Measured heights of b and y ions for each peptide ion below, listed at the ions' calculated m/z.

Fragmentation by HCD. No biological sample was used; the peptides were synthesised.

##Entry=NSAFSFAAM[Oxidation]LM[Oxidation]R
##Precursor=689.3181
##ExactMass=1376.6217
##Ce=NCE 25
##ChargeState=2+
175.119/9 <y1>, 202.082/58 <b2>, 273.119/71 <b3>, 322.154/9 <y2>, 420.188/21 <b4>, 435.238/9 <y3>,
436.212/2 <y7^2>, 479.728/3 <y8^2>, 507.220/9 <b5>, 553.262/8 <y9^2>, 582.274/18 <y4>, 588.781/8 <y10^2>,
632.297/4 <y11^2>, 653.311/48 <y5>, 724.348/60 <y6>, 796.362/3 <b8>, 871.416/48 <y7>, 943.398/3 <b9>,
958.448/100 <y8>, 1105.517/64 <y9>, 1176.554/16 <y10>, 1203.517/2 <b11>
END

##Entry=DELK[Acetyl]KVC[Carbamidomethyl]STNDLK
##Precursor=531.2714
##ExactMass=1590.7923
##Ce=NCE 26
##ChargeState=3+
147.113/4 <y1>, 245.077/34 <b2>, 260.197/18 <y2>, 358.161/3 <b3>, 419.192/3 <y7^2>, 468.726/1 <y8^2>,
489.267/2 <y4>, 528.266/3 <b4>, 532.774/25 <y9^2>, 590.314/3 <y5>, 609.295/1 <b10^2>, 617.827/72 <y10^2>,
656.361/1 <b5>, 666.809/2 <b11^2>, 674.369/100 <y11^2>, 677.346/11 <y6>, 738.890/2 <y12^2>, 755.430/3 <b6>,
837.377/11 <y7>, 915.460/1 <b7>, 936.445/7 <y8>, 1064.541/4 <y9>
END

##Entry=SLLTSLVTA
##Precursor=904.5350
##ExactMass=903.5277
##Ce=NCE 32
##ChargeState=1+
191.103/16 <y2>, 201.123/100 <b2>, 290.171/7 <y3>, 314.207/69 <b3>, 415.255/61 <b4>, 502.287/41 <b5>,
615.371/32 <b6>, 714.440/9 <b7>, 815.487/3 <b8>
END

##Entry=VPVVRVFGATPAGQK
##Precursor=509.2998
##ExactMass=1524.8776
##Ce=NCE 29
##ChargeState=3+
147.113/8 <y1>, 197.128/14 <b2>, 250.645/18 <y5^2>, 275.171/1 <y2>, 276.187/3 <b5^2>, 296.197/1 <b3>,
301.169/5 <y6^2>, 332.193/8 <y3>, 403.230/5 <y4>, 500.283/41 <y5>, 551.366/3 <b5>, 566.317/4 <y11^2>,
601.330/6 <y6>, 615.851/59 <y12^2>, 665.385/89 <y13^2>, 672.367/3 <y7>, 713.912/100 <y14^2>, 729.389/8 <y8>,
1026.609/1 <b10>
END

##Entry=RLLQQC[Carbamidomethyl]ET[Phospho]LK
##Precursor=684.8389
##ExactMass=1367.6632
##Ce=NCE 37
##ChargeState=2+
147.113/99 <y1>, 260.197/45 <y2>, 270.192/16 <b2>, 320.200/19 <b5^2>, 383.277/48 <b3>, 400.216/9 <b6^2>,
511.335/78 <b4>, 570.253/3 <y4>, 639.394/100 <b5>, 730.284/6 <y5>, 799.424/46 <b6>, 928.467/53 <b7>
END

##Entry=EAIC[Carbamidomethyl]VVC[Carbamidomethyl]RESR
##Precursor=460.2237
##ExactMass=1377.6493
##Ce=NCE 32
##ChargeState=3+
175.119/3 <y1>, 201.087/4 <b2>, 262.151/14 <y2>, 354.166/6 <y5^2>, 391.194/1 <y3>, 403.701/25 <y6^2>,
453.235/37 <y7^2>, 533.250/100 <y8^2>, 589.792/26 <y9^2>, 625.311/5 <y10^2>
END

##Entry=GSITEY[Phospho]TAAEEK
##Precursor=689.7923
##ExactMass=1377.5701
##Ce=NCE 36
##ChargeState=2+
145.061/10 <b2>, 147.113/34 <y1>, 258.145/47 <b3>, 276.155/52 <y2>, 359.193/18 <b4>, 405.198/31 <y3>,
476.235/75 <y4>, 510.700/3 <y8^2>, 547.272/49 <y5>, 561.224/16 <y9^2>, 648.320/57 <y6>, 891.350/100 <y7>,
1020.392/47 <y8>, 1103.429/14 <b10>, 1121.440/87 <y9>
END

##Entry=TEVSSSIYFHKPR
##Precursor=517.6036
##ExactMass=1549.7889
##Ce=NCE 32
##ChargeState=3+
175.119/6 <y1>, 231.098/100 <b2>, 269.166/5 <y4^2>, 272.172/32 <y2>, 330.166/5 <b3>, 342.701/4 <y5^2>,
400.267/22 <y3>, 417.198/1 <b4>, 424.232/16 <y6^2>, 480.774/10 <y7^2>, 524.290/18 <y8^2>, 537.326/29 <y4>,
567.806/32 <y9^2>, 611.322/83 <y10^2>, 660.857/70 <y11^2>, 684.394/31 <y5>, 725.378/6 <y12^2>, 847.457/43 <y6>,
960.541/7 <y7>, 1047.573/7 <y8>, 1134.605/7 <y9>, 1221.637/4 <y10>
END

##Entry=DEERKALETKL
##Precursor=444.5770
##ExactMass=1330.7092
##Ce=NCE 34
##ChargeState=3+
132.102/100 <y1>, 245.077/51 <b2>, 260.197/55 <y2>, 302.189/8 <y5^2>, 361.245/46 <y3>, 365.180/54 <b6^2>,
374.119/6 <b3>, 421.722/13 <b7^2>, 479.806/10 <y8^2>, 486.243/15 <b8^2>, 490.287/36 <y4>, 530.221/18 <b4>,
536.767/17 <b9^2>, 544.327/35 <y9^2>, 600.815/39 <b10^2>, 603.371/23 <y5>, 608.848/6 <y10^2>, 658.315/38 <b5>,
674.408/6 <y6>, 729.353/26 <b6>, 842.437/17 <b7>, 971.479/36 <b8>, 1072.527/8 <b9>
END

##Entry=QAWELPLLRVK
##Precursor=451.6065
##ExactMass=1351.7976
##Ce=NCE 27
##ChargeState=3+
147.113/2 <y1>, 200.103/5 <b2>, 258.187/2 <y4^2>, 363.255/100 <y6^2>, 386.182/2 <b3>, 402.282/6 <y3>,
419.797/29 <y7^2>, 484.319/23 <y8^2>, 515.225/7 <b4>, 515.366/27 <y4>, 577.358/21 <y9^2>, 603.853/1 <b10^2>,
612.877/5 <y10^2>, 628.309/3 <b5>, 628.450/19 <y5>, 725.503/54 <y6>, 838.587/4 <y7>, 967.630/2 <y8>
END

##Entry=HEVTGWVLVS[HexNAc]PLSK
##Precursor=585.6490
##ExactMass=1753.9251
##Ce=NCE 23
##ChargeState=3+
147.113/8 <y1>, 234.145/12 <y2>, 267.109/100 <b2>, 355.666/13 <b6^2>, 366.177/46 <b3>, 405.201/12 <b7^2>,
444.282/70 <y4>, 461.743/8 <b8^2>, 467.225/13 <b4>, 511.277/8 <b9^2>, 524.246/23 <b5>, 710.326/80 <b6>,
922.478/50 <b8>, 1021.547/48 <b9>
END

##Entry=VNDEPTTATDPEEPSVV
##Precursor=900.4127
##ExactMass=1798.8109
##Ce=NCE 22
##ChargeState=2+
214.119/3 <b2>, 217.155/9 <y2>, 329.146/4 <b3>, 401.239/100 <y4>, 458.188/24 <b4>, 530.282/9 <y5>,
656.289/7 <b6>, 756.377/58 <y7>, 757.336/24 <b7>, 828.373/24 <b8>, 871.404/21 <y8>, 929.421/19 <b9>,
972.452/16 <y9>, 1043.489/12 <y10>, 1044.448/55 <b10>, 1144.537/6 <y11>, 1270.543/6 <b12>, 1342.637/13 <y13>,
1399.586/49 <b13>, 1583.671/5 <b15>
END

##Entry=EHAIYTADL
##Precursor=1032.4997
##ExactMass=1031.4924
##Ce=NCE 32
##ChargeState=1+
247.129/2 <y2>, 267.109/46 <b2>, 338.146/100 <b3>, 419.214/2 <y4>, 451.230/29 <b4>, 582.277/3 <y5>,
614.293/16 <b5>, 715.341/5 <b6>, 786.378/2 <b7>, 901.405/5 <b8>
END